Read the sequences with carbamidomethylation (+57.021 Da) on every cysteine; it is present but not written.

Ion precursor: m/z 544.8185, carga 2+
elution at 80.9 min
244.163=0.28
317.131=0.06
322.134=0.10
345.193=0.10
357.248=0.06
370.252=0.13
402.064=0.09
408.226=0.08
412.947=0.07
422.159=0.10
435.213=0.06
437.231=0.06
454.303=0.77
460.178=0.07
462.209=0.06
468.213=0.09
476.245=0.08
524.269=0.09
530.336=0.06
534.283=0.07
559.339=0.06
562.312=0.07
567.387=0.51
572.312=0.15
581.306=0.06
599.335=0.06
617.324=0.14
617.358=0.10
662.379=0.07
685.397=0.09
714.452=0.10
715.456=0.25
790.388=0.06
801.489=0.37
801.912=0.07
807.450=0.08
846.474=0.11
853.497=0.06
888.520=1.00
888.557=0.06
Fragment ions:
244.163 → y2
357.248 → y3
454.303 → y4
567.387 → y5
714.452 → y6
801.489 → y7
888.520 → y8
617.324 → b6-H2O
Best candidate: SLSSFIPLPK
ID confidence: very high
PTMs: none
Precursor error: -4.9 ppm
Matched intensity: 54%
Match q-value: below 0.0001
Protein: Vitamin H transporter 1 (vht1, O13880)
Protein's organism: Schizosaccharomyces pombe

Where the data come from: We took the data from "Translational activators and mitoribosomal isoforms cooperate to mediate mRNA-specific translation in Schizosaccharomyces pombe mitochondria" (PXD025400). Material from Schizosaccharomyces pombe 927 was analysed. Recorded for this sample: material: mitochondria; extract: anti-cMyc immunoprecipitate. The peptides come from proteins digested with trypsin. Instrument | timsTOF Pro.